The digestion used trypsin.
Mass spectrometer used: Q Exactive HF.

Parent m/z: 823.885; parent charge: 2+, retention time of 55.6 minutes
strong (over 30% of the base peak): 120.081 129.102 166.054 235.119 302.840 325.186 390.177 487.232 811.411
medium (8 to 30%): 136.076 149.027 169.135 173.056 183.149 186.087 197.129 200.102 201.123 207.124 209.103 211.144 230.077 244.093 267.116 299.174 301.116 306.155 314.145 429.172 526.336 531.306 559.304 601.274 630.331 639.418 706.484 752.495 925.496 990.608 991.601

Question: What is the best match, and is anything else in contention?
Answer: {"DGAGQM[+15.9949]FIPLNPHAY": 0.99}

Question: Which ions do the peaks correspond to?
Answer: 120.08 imm F, 136.08 imm Y, 173.06 b2, 186.09 int(GAG), 244.09 b3, 301.12 b4, 306.16 int(PHA), 314.15 int(GAGQ), 325.19 int(PLN), 390.18 y3, 429.17 b5, 487.23 y4, 559.30 int(PLNPH), 601.27 y5, 811.41 y7